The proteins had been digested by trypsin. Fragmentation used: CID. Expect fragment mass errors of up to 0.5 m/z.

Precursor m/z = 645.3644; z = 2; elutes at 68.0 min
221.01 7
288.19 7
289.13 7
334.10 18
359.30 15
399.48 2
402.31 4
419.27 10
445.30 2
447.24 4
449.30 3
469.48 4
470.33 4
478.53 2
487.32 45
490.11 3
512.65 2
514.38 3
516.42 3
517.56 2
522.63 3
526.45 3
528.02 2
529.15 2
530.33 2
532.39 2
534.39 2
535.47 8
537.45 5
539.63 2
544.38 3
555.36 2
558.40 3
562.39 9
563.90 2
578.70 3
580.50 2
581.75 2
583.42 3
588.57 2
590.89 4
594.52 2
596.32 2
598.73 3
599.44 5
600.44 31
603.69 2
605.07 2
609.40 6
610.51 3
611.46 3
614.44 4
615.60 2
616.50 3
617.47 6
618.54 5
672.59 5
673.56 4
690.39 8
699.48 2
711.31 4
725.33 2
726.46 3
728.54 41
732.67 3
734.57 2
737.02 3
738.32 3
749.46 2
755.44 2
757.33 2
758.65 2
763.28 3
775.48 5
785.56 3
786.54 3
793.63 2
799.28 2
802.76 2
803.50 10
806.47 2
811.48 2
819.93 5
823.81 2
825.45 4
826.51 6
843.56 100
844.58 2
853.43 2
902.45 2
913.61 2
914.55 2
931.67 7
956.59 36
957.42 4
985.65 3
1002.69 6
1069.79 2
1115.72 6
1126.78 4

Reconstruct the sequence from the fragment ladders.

The 2+ precursor at m/z 645.3644 corresponds to a neutral mass of 1288.714 Da.

Reading the y ions from the C-terminus, with water plus a proton (19.018) as the start:
y2 288.19: +269.17 = perhaps L/I + R (order unknown)
y3 359.30: +71.11 = A
y4 487.32: +128.02 = K/Q
y5 600.44: +113.12 = L/I
y6 728.54: +128.10 = K/Q
y7 843.56: +115.02 = D
y8 956.59: +113.03 = L/I
y10 1126.78: +170.19 = perhaps A + V, or G + L/I (order unknown)
End of the y ladder to MH+: 162.94 = Y

Reading the b ions from the N-terminus, with a proton (1.007) as the start:
b? 334.10: +333.09 = perhaps F + W, or M(+15.99) + W (order unknown)
b? 447.24: +113.14 = L/I
b? 562.39: +115.15 = D
b? 690.39: +128.00 = K/Q
b? 803.50: +113.11 = L/I
b? 1115.72: +312.22 = maybe R + R
The gap from the last b ion to the whole peptide (MH+, less water) is 155.99, which corresponds to R

The complement of y 288.19 lies 113.18 from b 1115.72: L/I

Reading, N- to C-terminus: Y<170.19>LD(K/Q)L(K/Q)ALR (unresolved stretches are given as masses). I and L are not distinguished.

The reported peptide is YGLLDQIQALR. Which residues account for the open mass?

GL accounts for the 170.19 gap (calc. 170.106).
The whole peptide comes to 1288.714 Da, against 1288.714 measured.

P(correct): 0.99
Matched peaks: 288.19: y2, 334.10: b3, 359.30: y3, 419.27: a4, 447.24: b4, 487.32: y4, 544.38: b5-H2O, 562.39: b5, 583.42: y5-NH3, 600.44: y5, 690.39: b6, 728.54: y6, 785.56: b7-H2O, 803.50: b7, 826.51: y7-NH3, 843.56: y7, 844.58: y7+i, 913.61: b8-H2O, 914.55: b8-NH3, 956.59: y8, 957.42: y8+i, 985.65: b9-NH3, 1115.72: b10, 1126.78: y10